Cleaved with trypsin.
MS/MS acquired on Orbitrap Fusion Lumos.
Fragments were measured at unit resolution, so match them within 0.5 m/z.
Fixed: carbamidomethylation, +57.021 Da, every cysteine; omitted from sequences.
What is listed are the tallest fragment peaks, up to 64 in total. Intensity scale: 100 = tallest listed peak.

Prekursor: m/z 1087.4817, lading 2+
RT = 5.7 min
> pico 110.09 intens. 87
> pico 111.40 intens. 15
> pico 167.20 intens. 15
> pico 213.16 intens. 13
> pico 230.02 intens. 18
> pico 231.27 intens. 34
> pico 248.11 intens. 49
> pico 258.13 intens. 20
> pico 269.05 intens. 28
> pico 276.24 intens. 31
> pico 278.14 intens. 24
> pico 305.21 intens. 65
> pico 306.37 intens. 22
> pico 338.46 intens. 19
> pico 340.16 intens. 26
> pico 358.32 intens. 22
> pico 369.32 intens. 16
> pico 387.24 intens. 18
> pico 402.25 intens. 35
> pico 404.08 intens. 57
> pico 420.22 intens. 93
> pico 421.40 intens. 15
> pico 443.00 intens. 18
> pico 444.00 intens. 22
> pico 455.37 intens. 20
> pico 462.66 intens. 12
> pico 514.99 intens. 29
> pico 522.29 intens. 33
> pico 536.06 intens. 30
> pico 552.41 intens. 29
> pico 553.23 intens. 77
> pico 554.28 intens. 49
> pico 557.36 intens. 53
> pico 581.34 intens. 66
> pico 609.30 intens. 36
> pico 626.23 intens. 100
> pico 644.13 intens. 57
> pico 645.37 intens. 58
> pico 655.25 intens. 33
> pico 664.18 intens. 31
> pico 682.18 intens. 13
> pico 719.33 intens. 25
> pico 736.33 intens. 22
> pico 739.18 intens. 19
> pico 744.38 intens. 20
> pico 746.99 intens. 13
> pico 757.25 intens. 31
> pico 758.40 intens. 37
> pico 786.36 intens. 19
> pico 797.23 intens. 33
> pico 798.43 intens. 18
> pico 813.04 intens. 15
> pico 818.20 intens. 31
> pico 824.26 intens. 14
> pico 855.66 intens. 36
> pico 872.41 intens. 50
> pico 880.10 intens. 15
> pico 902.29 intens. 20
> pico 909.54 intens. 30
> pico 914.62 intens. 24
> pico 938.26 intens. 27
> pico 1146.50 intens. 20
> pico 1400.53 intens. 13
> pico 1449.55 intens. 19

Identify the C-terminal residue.
K (lysine).

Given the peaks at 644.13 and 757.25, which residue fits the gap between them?
The difference is 113.12, which corresponds to leucine or isoleucine (L/I), residue mass 113.08.

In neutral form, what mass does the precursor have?
Take the m/z, subtract 1.00728, multiply what remains by 2, and you get 2172.949 Da.

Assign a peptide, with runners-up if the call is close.
QFQGHTDGASCIDISHDGTK
Estimated confidence: very high

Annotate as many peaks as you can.
  420.22 y(4)
  110.09 imm H
  581.34 b(5)-NH3
  305.21 y(3)
  404.08 b(3)
  644.13 y(6)
  557.36 y(5)
  872.41 y(8)
  248.11 y(2) or a(2)
  797.23 b(7)-NH3
  757.25 y(7)
  276.24 b(2)
  444.00 b(4)-NH3
  258.13 b(2)-H2O
  786.36 a(7)
  230.02 y(2)-H2O
  387.24 b(3)-NH3
  421.40 y(4) M+1
  1400.53 b(13)-NH3
  682.18 b(6)-NH3

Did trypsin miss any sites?
None.